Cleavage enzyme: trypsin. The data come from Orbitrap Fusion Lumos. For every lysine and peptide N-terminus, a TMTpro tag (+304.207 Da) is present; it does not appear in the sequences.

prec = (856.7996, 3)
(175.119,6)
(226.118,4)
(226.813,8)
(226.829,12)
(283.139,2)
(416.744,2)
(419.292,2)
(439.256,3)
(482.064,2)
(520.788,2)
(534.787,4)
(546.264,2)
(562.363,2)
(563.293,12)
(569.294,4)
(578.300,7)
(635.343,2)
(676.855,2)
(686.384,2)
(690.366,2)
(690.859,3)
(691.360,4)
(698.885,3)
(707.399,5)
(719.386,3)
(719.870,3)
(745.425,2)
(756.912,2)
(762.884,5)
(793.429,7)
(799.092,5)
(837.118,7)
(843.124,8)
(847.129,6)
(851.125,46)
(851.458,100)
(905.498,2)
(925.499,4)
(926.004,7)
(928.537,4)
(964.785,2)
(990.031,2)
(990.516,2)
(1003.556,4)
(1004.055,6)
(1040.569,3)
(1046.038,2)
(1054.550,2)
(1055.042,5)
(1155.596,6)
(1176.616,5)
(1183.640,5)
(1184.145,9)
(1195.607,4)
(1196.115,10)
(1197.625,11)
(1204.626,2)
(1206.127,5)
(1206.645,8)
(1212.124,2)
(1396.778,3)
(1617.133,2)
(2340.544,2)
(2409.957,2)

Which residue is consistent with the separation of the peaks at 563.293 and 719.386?
For a gap of 156.093, the match is arginine (R), with residue mass 156.101.

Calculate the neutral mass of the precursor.
2567.377 Da = 3 × (m/z − 1.00728).

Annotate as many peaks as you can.
y_1 175.12
int PQG 283.14
y_6++ 416.74
b_6++ 534.79
y_4-NH3 546.26
a_2 562.36
y_4 563.29
b_7-H2O++ 569.29
b_7++ 578.30
b_9++ 690.86
b_9++ iso1 691.36
y_12-NH3++ 698.89
y_12++ 707.40
y_5 719.39
b_11++ 762.88
p-NH3+++ 851.13
p-NH3+++ iso1 851.46
b_5 905.50
b_14++ 925.50
b_14++ iso1 926.00
y_7-NH3 928.54
y_17++ 990.03
b_15++ 1003.56
b_15++ iso1 1004.06
y_18-NH3++ 1046.04
y_18++ 1054.55
b_7 1155.60
b_18++ 1197.63
y_12-NH3 1396.78

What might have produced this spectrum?
REESVYSPQGSVLLRPQYR, 99%

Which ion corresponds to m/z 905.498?
The peak at m/z 905.498 is the ion b_5, which here means the first 5 residues (REESV), charge 1+.

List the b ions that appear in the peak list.
b5, b6, b7, b9, b11, b14, b15 and b18.

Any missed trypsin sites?
1 found, after R1.

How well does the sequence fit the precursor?
Using the theoretical m/z of 856.8000, one obtains an error of -0.4 ppm.